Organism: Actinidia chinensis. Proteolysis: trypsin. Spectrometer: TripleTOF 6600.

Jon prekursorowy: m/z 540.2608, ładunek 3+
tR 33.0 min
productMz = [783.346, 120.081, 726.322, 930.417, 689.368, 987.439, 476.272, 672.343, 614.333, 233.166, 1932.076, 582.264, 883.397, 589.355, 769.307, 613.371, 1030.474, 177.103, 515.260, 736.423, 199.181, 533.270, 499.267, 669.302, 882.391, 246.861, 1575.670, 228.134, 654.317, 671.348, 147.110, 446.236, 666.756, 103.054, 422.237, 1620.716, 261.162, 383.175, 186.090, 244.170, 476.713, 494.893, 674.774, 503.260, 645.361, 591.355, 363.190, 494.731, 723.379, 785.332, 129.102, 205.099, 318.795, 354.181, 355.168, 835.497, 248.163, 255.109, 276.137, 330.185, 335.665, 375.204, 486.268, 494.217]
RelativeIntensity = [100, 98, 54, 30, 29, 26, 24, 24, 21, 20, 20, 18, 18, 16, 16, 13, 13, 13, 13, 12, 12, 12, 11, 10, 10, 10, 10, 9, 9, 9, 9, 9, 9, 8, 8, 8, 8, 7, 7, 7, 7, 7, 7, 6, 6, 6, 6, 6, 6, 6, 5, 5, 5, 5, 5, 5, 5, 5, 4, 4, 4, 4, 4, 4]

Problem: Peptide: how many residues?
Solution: It contains 15 residues.

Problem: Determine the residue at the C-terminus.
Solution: Lysine, written K.

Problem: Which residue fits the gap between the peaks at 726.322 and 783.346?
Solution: Taking the difference yields 57.024, in agreement with glycine (G), residue mass 57.021.

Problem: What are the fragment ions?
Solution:
- 783.35: y7
- 120.08: F immonium
- 726.32: y6
- 930.42: y8
- 689.37: b7
- 987.44: y9
- 672.34: b7-NH3
- 614.33: b6-H2O
- 233.17: a2
- 582.26: y4
- 515.26: b5-H2O
- 533.27: b5
- 669.30: y5
- 228.13: int(LN)
- 671.35: b7-H2O
- 147.11: y1
- 446.24: b4
- 422.24: y3
- 261.16: b2
- 383.18: y7-H2O 2+
- 129.10: y1-H2O
- 375.20: b3
- 494.22: y9 2+

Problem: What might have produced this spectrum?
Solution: FLNASVGFGGSC(+57.02)FQK
Probability: 0.99